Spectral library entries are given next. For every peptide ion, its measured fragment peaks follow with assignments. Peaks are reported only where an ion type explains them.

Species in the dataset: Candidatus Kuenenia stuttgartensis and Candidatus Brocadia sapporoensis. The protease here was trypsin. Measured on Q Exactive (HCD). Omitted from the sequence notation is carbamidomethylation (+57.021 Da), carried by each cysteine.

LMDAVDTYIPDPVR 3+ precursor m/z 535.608
BEGIN PEAKS
  136.076 / 45 "imm Y"
  169.134 / 13 "internal PV-CO"
  175.120 / 22 "y_1"
  185.093 / 7 "internal PD-CO"
  187.072 / 4 "internal DA"
  197.129 / 5 "internal PV"
  213.088 / 7 "internal PD"
  217.138 / 6 "a_2"
  286.143 / 4 "internal DAV"
  292.165 / 11 "y_5^2"
  318.113 / 4 "internal MDA"
  353.232 / 3 "y_3-H2O"
  354.215 / 7 "y_3-NH3"
  360.158 / 4 "b_3"
  371.242 / 100 "y_3"
  431.198 / 4 "b_4"
  486.269 / 5 "y_4"
  583.323 / 46 "y_5"
  696.409 / 3 "y_6"
END PEAKS
Reliability: high

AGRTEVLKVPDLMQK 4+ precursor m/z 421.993
BEGIN PEAKS
  129.103 / 100 "y_1-H2O"
  130.087 / 14 "y_1-NH3"
  147.113 / 18 "y_1"
  257.162 / 13 "y_2-H2O"
  258.146 / 24 "y_2-NH3"
  275.172 / 10 "y_2"
  326.173 / 11 "internal PDL"
  341.256 / 8 "internal VLK"
  366.193 / 9 "y_6^2"
  406.214 / 15 "y_3"
  444.222 / 7 "internal GRTE"
  468.788 / 7 "b_9-H2O^2"
  477.792 / 20 "b_9^2"
  515.258 / 23 "b_5"
  519.297 / 11 "y_4"
  614.330 / 9 "b_6"
  727.414 / 20 "b_7"
  731.377 / 23 "y_6"
  830.445 / 8 "y_7"
  855.511 / 9 "b_8"
END PEAKS
Reliability: high